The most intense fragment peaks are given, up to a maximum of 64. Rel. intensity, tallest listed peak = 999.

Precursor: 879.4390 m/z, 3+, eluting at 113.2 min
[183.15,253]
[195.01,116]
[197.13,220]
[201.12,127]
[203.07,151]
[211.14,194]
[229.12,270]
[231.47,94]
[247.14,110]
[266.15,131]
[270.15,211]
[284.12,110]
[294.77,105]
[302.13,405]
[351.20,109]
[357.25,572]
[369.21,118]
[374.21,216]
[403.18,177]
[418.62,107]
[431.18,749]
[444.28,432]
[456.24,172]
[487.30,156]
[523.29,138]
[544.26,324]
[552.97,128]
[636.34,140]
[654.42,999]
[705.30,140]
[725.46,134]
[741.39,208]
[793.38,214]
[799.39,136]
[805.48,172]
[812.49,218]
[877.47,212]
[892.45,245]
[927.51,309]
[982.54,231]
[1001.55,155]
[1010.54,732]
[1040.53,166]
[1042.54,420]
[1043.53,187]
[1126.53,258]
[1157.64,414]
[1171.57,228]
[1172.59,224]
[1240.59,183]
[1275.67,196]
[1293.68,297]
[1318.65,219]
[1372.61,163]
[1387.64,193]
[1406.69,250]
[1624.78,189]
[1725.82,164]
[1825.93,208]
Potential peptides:
1. SDVEIPATVTAFSFEDDSAPLSPLK (firm, 99%)
Mods: none; Formula: C118H182N26O42; Intensity explained: 39%; Backbone bonds with an ion: 12 of 24; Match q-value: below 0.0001; Source protein: Gamma-adducin (Add3, Q9QYB5); Location: 402-426
Ion assignments: b2 at 203.07 | internal PAT at 270.15 | b3-H2O at 284.12 | b3 at 302.13 | y3 at 357.25 | internal PATV at 369.21 | a4 at 403.18 | b4 at 431.18 | y4 at 444.28 | b5 at 544.26 | y6 at 654.42 | y7 at 725.46 | y8 at 812.49 | y9 at 927.51 | y10 at 1042.54 | b13 at 1318.65

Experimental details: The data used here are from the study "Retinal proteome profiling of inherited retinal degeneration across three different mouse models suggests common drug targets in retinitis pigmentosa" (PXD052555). Taxonomy: Mus musculus. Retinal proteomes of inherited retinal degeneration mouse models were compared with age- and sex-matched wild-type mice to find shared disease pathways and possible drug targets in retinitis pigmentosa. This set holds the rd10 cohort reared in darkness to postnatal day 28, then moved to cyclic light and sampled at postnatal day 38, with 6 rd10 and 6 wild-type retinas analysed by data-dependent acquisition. Proteins were cut into peptides with trypsin. Instrument: Q Exactive, HCD.